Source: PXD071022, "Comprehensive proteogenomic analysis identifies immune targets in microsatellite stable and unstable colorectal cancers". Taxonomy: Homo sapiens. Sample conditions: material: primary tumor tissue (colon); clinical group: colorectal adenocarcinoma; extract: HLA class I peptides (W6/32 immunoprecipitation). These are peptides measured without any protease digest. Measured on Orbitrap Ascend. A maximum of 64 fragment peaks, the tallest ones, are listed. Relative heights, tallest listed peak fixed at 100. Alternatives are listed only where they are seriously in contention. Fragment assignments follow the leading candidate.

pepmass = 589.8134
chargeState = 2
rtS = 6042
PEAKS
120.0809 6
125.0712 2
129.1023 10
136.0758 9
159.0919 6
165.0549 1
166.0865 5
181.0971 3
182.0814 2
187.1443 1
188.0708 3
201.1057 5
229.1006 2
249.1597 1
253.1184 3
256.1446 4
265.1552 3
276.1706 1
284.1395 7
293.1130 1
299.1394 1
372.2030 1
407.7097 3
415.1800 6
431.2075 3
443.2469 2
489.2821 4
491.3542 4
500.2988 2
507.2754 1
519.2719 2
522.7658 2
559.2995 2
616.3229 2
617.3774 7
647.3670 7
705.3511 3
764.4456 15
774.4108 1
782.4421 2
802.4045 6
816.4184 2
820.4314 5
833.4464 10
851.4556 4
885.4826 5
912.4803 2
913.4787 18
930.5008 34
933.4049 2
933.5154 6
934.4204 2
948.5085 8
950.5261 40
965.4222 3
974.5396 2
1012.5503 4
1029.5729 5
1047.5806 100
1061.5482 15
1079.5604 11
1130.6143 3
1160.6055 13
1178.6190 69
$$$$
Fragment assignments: imm F at 120.0809; imm W at 159.0919; a2 at 201.1057; b2 at 229.1006; internal-PW-CO at 256.1446; internal-FK at 276.1706; internal-PW at 284.1395; internal-KGW at 372.2030; b3 at 415.1800; internal-PWF at 431.2075; y4 at 489.2821; internal-KGWK at 500.2988; internal-WFKG at 519.2719; b8-NH3 2+ at 522.7658; internal-PWFK at 559.2995; internal-PWFKG at 616.3229; y5 at 617.3774; y6 at 764.4456; internal-PWFKGW at 802.4045; y7 at 950.5261; y8 at 1047.5806; b8 at 1061.5482; prec at 1178.6190
Rank 1: MPWFKGWKV (confidence 99%)
PTMs: none
Elemental formula: C60H83N13O10S
Theoretical neutral mass: 1177.6107 Da
Error: +1.3 ppm
Explained intensity: 60%
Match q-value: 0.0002
Residues whose order the peaks leave open: G6-K8